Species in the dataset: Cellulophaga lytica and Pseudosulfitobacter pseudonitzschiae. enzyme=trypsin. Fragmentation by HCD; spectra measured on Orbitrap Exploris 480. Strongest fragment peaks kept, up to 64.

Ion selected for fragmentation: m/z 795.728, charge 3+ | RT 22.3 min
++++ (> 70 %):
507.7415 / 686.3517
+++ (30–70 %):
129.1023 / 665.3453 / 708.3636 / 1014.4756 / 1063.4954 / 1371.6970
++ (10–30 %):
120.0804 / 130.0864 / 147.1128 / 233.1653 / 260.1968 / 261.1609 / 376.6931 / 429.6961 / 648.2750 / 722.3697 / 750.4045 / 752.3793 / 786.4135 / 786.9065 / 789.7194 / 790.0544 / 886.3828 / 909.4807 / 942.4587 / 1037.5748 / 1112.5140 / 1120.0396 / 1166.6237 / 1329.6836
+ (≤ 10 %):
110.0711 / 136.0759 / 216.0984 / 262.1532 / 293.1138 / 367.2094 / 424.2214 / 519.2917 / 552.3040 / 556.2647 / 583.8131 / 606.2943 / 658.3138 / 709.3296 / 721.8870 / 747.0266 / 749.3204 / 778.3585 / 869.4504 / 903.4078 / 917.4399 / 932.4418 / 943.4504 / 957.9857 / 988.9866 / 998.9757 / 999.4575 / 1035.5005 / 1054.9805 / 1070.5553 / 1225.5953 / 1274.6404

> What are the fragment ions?
* 147.11 = y1
* 260.20 = y2
* 552.30 = y4
* 942.46 = y7
* 1070.56 = y8
* 1274.64 = y10
* 1371.70 = y11
* 686.35 = y11++
* 750.40 = y12++
* 869.45 = y14++
* 708.36 = y17+++
* 648.28 = b5
* 749.32 = b6
* 886.38 = b7
* 1014.48 = b8
* 507.74 = b8++
* 556.26 = b9++
* 658.31 = b11++
* 722.37 = b12++
* 917.44 = b15++
* 998.98 = b16++
* 1063.50 = b17++
* 1120.04 = b18++
* 129.10 = y1-H2O
* 130.09 = y1-NH3
* 778.36 = y6-NH3
* 1054.98 = b17-NH3++
* 789.72 = p-H2O+++
* 790.05 = p-NH3+++
* 293.11 = internal EY
* 367.21 = internal THK
* 110.07 = imm(H)
* 120.08 = imm(F)
* 136.08 = imm(Y)

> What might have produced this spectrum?
FDNRDTHKPGFKFNEYELK, 99%